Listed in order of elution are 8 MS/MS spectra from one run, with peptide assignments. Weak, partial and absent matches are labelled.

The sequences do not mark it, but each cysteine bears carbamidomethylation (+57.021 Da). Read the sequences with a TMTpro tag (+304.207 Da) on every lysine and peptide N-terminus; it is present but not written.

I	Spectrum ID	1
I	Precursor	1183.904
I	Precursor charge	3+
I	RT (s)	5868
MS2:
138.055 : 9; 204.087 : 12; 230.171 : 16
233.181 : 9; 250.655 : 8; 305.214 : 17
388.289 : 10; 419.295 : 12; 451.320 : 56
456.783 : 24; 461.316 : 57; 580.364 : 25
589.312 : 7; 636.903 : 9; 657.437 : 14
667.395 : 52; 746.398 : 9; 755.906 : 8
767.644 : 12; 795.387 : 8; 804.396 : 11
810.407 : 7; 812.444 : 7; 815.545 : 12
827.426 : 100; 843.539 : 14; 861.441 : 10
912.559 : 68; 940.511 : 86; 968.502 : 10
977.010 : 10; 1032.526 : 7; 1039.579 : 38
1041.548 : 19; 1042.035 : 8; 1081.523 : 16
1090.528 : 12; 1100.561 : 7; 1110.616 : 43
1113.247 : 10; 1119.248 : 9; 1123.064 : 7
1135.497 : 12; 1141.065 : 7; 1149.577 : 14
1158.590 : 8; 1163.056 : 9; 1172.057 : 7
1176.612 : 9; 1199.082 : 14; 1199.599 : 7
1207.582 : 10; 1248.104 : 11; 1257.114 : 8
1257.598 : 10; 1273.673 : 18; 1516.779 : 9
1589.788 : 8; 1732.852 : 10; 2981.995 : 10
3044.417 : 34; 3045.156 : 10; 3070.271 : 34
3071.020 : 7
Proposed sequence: RPVSVS(+79.97)PS(+79.97)SSQEISENQYAVICSEK
P(correct): 45%
Next best: RPVSVS(+79.97)PSSS(+79.97)QEISENQYAVICSEK - 25%; RPVSVS(+79.97)PSS(+79.97)SQEISENQYAVICSEK - 25%
Positional isomers that this scan does not fully resolve.
Organism: Mus musculus
Annotation for the leading candidate: y4 = 827.426, y5 = 940.511, b6-H3PO4 = 912.559, b1 = 461.316, y1 = 451.320, y3 = 667.395, y7 = 1110.616, y6 = 1039.579, y2 = 580.364, b6-H3PO4²⁺ = 456.783, y8 = 1273.673, tag ion = 305.214, b5 = 843.539, b3 = 657.437, a5 = 815.545, b12-H3PO4²⁺ = 804.396, b8-H3PO4 = 1176.612, y4-NH3 = 810.407

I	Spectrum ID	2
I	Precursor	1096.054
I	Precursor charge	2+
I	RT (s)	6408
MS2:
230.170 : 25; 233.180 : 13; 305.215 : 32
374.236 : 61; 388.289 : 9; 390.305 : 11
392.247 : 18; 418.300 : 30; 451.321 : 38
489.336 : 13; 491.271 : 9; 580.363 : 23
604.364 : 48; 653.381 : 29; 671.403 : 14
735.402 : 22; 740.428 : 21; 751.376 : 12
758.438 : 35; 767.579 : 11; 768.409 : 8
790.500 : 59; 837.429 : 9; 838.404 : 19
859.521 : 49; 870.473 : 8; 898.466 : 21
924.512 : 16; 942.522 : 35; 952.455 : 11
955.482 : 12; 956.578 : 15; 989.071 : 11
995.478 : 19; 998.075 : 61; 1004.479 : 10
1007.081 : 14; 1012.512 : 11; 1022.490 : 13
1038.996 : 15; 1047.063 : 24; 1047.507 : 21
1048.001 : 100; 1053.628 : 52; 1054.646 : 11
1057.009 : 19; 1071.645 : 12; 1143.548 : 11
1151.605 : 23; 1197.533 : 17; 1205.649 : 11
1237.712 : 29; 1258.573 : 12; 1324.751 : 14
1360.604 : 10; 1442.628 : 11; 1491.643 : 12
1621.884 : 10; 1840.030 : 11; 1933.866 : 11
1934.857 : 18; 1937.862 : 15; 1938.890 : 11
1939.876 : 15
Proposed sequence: S(+79.97)PSLSPSPPS(+79.97)PIEK
P(correct): 85%
Next best: SPS(+79.97)LSPSPPS(+79.97)PIEK - 15%
Positional isomers that this scan does not fully resolve.
Cleavages seen: 5 of 13; Organism: Mus musculus; Order not fixed by the main ion series: S1-S3, L4-S7, P8-S10, P11-I12
Annotation for the leading candidate: y4 = 790.500, y7-H3PO4 = 1053.628, y5-H3PO4 = 859.521, y1 = 451.321, b7-H3PO4 = 942.522, b5-H3PO4 = 758.438, tag ion = 305.215, y9-H3PO4 = 1237.712, p-H3PO4²⁺ = 1047.063, y2 = 580.363, y7 = 1151.605, b5-H2O = 838.404, y6-H3PO4 = 956.578, b4-H3PO4 = 671.403, y10-H3PO4 = 1324.751, b7-H2O = 1022.490, b4-H2O = 751.376, y11²⁺ = 768.409

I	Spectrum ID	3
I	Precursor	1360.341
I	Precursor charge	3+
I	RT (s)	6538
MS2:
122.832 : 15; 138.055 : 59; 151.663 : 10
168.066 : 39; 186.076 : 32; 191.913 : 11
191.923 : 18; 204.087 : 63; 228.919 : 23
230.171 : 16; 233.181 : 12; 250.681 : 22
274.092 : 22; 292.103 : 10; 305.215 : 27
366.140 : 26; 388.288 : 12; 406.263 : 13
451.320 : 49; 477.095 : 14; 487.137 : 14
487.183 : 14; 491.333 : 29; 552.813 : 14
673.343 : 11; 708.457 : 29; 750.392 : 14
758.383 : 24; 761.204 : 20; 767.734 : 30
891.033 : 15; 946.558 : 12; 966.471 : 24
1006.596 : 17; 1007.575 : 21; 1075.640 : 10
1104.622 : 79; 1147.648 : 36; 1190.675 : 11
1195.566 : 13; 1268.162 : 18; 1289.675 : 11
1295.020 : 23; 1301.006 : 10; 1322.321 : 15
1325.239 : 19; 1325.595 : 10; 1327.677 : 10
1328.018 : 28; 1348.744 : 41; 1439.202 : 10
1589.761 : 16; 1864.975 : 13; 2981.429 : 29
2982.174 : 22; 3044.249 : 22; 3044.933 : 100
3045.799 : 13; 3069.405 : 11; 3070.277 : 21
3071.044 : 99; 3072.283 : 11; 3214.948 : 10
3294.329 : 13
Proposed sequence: TQSESETQES(+79.97)LT(+79.97)PSEVTKPFPPSDASVK
P(correct): 60%
Next best: TQSESET(+79.97)QESLT(+79.97)PSEVTKPFPPSDASVK - 15%; TQSESET(+79.97)QES(+79.97)LTPSEVTKPFPPSDASVK - 5%
Positional isomers that this scan does not fully resolve.
Organism: Mus musculus
Annotation for the leading candidate: y8 = 1104.622, y1 = 451.320, y10 = 1348.744, y16²⁺ = 1147.648, y4 = 708.457, p-H3PO4³⁺ iso1 = 1328.018, tag ion = 305.215, b6 = 966.471, y7 = 1007.575, y11²⁺ = 891.033, b4 = 750.392, y8²⁺ = 552.813, b1 = 406.263, b8 = 1195.566, PSEVTK internal = 946.558, p-H3PO4³⁺ = 1327.677, b20-H3PO4²⁺ = 1439.202

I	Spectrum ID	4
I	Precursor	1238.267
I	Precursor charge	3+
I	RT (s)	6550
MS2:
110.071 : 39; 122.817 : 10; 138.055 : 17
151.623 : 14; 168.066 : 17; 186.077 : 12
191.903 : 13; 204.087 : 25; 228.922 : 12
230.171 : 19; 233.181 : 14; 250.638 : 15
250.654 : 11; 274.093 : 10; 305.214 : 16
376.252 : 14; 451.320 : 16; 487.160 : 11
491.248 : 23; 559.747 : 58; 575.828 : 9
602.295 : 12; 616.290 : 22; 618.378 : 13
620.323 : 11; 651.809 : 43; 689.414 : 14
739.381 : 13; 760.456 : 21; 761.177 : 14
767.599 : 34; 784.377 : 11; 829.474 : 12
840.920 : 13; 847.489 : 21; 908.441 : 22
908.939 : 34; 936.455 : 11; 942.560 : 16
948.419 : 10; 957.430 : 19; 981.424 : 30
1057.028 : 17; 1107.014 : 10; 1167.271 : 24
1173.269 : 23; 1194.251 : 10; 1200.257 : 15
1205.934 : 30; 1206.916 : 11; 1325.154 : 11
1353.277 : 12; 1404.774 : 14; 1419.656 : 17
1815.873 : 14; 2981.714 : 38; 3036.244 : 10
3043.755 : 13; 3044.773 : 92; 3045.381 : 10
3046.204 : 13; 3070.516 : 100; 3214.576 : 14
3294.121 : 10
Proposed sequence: ALEAASLSQQTPSLPGS(+79.97)DS(+79.97)EEEEEVGRK
P(correct): 80%
Annotation: b5 = 760.456, b6 = 847.489, y14-H3PO4²⁺ = 957.430, b7-H2O = 942.560, tag ion = 305.214, y1 = 451.320, b1 = 376.252, b11 = 1404.774, b4 = 689.414, b3 = 618.378, y10-H3PO4²⁺ = 739.381, b6-H2O = 829.474, y7²⁺ = 575.828

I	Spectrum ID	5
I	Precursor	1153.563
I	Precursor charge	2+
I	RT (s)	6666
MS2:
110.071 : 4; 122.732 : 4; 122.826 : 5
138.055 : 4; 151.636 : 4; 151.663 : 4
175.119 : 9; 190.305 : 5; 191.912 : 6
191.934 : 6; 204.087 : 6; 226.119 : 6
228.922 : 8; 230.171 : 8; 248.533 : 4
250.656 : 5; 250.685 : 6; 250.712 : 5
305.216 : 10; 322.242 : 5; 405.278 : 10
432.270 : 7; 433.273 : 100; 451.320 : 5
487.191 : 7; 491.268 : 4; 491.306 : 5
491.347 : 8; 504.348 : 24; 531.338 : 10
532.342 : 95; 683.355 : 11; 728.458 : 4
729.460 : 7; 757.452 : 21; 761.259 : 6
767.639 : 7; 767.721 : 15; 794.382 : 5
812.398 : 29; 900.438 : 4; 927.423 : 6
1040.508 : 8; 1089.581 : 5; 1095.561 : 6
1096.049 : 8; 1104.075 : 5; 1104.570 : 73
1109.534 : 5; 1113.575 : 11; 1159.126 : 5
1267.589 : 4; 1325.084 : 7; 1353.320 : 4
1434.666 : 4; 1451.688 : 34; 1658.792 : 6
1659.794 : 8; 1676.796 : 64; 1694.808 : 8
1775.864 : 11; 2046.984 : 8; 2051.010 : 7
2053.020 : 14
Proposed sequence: QVPQPSSAS(+79.97)LDEYTLMR
P(correct): 85%
Next best: QVPQPSS(+79.97)ASLDEYTLMR - 10%
Positional isomers that this scan does not fully resolve.
Cleavages seen: 8 of 16; Organism: Mus musculus; Order not fixed by the main ion series: P3-Q4, P5-S9, Y13-M16
Annotation for the leading candidate: b1 = 433.273, b2 = 532.342, p-H3PO4²⁺ = 1104.570, y15-H3PO4 = 1676.796, y13-H3PO4 = 1451.688, y6 = 812.398, a2 = 504.348, b4 = 757.452, y5 = 683.355, y16-H3PO4 = 1775.864, a1 = 405.278, tag ion = 305.216, y1 = 175.119, y8 = 1040.508, a4 = 729.460, PQ internal = 226.119, y7 = 927.423, y6-H2O = 794.382, y9-H3PO4 = 1109.534, y11-H3PO4 = 1267.589

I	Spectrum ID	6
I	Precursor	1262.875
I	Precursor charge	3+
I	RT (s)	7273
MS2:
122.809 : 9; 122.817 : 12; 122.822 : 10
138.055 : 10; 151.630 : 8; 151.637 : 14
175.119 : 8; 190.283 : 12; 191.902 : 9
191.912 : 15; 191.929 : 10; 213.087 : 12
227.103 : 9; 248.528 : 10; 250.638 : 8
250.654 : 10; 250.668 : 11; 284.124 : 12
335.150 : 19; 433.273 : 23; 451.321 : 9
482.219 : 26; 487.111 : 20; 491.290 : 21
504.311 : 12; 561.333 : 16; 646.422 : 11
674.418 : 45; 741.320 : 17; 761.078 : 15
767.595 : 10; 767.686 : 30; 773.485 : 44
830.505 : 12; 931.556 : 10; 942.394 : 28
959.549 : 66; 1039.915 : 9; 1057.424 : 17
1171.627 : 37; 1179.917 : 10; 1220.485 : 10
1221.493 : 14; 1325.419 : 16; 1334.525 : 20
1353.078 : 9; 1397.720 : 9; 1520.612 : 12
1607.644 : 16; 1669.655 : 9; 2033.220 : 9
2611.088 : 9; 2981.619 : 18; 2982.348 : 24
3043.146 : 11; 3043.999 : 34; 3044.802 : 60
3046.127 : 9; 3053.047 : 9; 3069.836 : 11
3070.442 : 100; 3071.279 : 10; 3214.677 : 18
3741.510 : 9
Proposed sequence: QAGLVGEPDPEGSS(+79.97)PGTSESWNYDSNCVFCR
P(correct): 75%
Next best: QAGLVGEPDPEGS(+79.97)SPGTSESWNYDSNCVFCR - 20%
Positional isomers that this scan does not fully resolve.
Organism: Mus musculus
Annotation for the leading candidate: b7 = 959.549, b4 = 674.418, b5 = 773.485, b9 = 1171.627, y7 = 942.394, y3 = 482.219, b1 = 433.273, y10 = 1334.525, y2 = 335.150, y5 = 741.320, y8 = 1057.424, b3 = 561.333, y12 = 1607.644, y9 iso1 = 1221.493, b2 = 504.311, y11 = 1520.612, b6 = 830.505, GEP internal = 284.124, a4 = 646.422, y9 = 1220.485, a7 = 931.556, b11 = 1397.720, y17²⁺ = 1039.915, y1 = 175.119

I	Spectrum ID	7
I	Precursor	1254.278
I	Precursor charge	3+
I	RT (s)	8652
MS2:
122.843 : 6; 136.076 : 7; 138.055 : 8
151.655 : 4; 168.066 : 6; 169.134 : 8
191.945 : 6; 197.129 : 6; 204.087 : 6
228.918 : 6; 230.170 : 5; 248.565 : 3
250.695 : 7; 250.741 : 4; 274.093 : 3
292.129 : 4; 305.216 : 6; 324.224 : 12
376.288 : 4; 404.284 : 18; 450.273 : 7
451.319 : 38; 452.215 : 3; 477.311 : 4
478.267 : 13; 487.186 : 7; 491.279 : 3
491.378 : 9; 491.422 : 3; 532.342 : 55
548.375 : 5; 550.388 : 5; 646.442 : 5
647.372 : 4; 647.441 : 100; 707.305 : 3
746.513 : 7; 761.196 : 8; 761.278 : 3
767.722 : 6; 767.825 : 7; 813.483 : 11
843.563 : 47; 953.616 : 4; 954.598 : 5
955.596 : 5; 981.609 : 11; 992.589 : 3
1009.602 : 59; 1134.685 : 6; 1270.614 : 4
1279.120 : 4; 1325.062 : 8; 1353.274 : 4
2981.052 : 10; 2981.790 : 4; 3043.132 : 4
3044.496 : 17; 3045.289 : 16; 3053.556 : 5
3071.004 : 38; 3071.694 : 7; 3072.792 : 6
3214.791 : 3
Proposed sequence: VQPPSPVPPGAEASDS(+79.97)SDDES(+79.97)LYQPVPVK
P(correct): 20%
Next best: VQPPSPVPPGAEASDSS(+79.97)DDES(+79.97)LYQPVPVK - 20%; VQPPSPVPPGAEAS(+79.97)DSSDDES(+79.97)LYQPVPVK - 15%; VQPPSPVPPGAEASDS(+79.97)S(+79.97)DDESLYQPVPVK - 10%
Positional isomers that this scan does not fully resolve.
Annotation for the leading candidate: y3 = 647.441, b7 = 1009.602, b2 = 532.342, y5 = 843.563, y1 = 451.319, b1 = 404.284, PPSPV internal = 478.267, y3²⁺ = 324.224, a7 = 981.609, b5 = 813.483, PV-CO internal = 169.134, y4 = 746.513, immonium Y = 136.076, y7 = 1134.685, tag ion = 305.216, PV internal = 197.129, y6-NH3 = 954.598, y6-NH3 iso1 = 955.596, y2 = 550.388, YQ internal = 292.129, a1 = 376.288, PPGAE internal = 452.215

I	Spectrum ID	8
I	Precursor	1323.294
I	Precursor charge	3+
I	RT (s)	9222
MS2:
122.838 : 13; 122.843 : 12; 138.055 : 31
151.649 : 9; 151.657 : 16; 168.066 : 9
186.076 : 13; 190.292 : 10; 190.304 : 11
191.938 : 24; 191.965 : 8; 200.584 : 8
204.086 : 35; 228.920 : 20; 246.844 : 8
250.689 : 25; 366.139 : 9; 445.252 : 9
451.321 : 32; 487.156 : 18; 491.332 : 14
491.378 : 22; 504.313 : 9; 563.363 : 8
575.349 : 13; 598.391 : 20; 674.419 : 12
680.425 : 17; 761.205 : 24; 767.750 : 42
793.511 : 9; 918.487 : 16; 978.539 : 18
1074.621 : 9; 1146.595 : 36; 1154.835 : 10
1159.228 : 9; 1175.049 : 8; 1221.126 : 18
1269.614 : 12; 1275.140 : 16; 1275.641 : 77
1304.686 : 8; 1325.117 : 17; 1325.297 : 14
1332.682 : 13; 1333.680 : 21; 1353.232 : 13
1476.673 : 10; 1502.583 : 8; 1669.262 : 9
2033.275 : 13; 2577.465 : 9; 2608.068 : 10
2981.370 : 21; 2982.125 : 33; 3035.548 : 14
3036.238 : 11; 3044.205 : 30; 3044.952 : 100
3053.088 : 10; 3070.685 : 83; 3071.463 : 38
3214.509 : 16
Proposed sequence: AQAVDELDWPPQAS(+79.97)PSGSSDSLGS(+79.97)GEAALTQK
P(correct): 20%
Next best: AQAVDELDWPPQAS(+79.97)PSGSSDS(+79.97)LGSGEAALTQK - 10%; AQAVDELDWPPQAS(+79.97)PSGS(+79.97)SDSLGSGEAALTQK - 10%; AQAVDELDWPPQAS(+79.97)PSGSS(+79.97)DSLGSGEAALTQK - 10%
Positional isomers that this scan does not fully resolve.
Annotation for the leading candidate: b8 = 1146.595, y1 = 451.321, y3 = 680.425, b6 = 918.487, b3 = 575.349, b9 = 1332.682, b4 = 674.419, y23-H3PO4²⁺ = 1269.614, y4 = 793.511, b2 = 504.313, a9 = 1304.686

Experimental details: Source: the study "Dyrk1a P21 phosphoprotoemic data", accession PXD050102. Organism: Mus musculus. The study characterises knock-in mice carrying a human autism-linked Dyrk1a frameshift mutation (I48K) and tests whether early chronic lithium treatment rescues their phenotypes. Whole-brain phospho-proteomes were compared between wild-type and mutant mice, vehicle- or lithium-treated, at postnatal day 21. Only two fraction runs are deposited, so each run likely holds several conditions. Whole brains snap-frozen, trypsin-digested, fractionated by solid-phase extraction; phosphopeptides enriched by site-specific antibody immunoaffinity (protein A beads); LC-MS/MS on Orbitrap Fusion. Sample conditions: material: whole brain; time: postnatal day 21; extract: phosphopeptide immunoaffinity enrichment. Cleaved with trypsin. Run on Orbitrap Fusion, fragmented with HCD.